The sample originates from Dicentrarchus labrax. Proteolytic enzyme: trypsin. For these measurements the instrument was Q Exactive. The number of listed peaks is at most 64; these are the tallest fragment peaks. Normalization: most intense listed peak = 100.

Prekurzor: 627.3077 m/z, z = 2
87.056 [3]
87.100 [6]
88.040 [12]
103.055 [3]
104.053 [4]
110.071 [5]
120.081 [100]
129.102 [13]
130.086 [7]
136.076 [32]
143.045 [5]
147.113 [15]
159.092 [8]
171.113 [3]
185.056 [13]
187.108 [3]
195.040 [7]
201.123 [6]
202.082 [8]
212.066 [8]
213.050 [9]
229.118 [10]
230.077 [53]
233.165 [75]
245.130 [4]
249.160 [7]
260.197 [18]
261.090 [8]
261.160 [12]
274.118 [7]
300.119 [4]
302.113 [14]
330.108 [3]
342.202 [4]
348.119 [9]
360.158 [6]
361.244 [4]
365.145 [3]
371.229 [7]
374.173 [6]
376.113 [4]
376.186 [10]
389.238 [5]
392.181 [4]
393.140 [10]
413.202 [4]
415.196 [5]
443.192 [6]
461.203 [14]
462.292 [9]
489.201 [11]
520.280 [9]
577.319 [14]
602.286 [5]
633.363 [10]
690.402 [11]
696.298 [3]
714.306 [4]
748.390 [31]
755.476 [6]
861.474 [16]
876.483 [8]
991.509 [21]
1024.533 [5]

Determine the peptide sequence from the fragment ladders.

The precursor is at m/z 627.3077, its charge is 2+, and its neutral mass is 1252.601 Da.

From the C-terminus, the y series, with water plus one proton (19.018) as its origin:
y1 147.113: +128.095 = K
y2 260.197: +113.084 = L/I
y3 389.238: +129.041 = E
y4 520.280: +131.042 = M
y5 633.363: +113.083 = L/I
y6 748.390: +115.027 = D
y7 861.474: +113.084 = L/I
y8 1024.533: +163.059 = Y
Last y ion to MH+: 229.08 = possibly D + N (order not shown)

Reading from the N-terminal end, the b series starts at a proton (1.007):
b2 230.077: +229.070 = possibly D + N (order not shown)
b3 393.140: +163.063 = Y

Putting the steps together: [229.070]YLDLMELK. This is not a full sequence. Each L may be isoleucine.

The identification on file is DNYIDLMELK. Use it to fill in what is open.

- DN: calculated 229.070, observed 229.070
Total: 1252.601 Da calculated, 1252.601 Da from the precursor.

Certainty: 0.99
Identified fragments:
* 147.113 = y1+
* 260.197 = y2+
* 389.238 = y3+
* 520.280 = y4+
* 633.363 = y5+
* 748.390 = y6+
* 861.474 = y7+
* 1024.533 = y8+
* 230.077 = b2+
* 393.140 = b3+
* 129.102 = y1-H2O+
* 130.086 = y1-NH3+
* 371.229 = y3-H2O+
* 212.066 = b2-H2O+
* 213.050 = b2-NH3+
* 376.113 = b3-NH3+
* 489.201 = b4-NH3+
* 88.040 = a1+
* 202.082 = a2+
* 365.145 = a3+
* 342.202 = int IDL
* 360.158 = int DLM
* 374.173 = int LME
* 392.181 = int YID
* 87.056 = imm. N
* 104.053 = imm. M
* 136.076 = imm. Y
Another precursor seems to contribute: FIDWIDTTIK (2+, m/z 626.33): b2+ 261.160, y3+ 361.244, b3+ 376.186, y4+ 462.292, y5+ 577.319, y6+ 690.402, y7+ 876.483, y8+ 991.509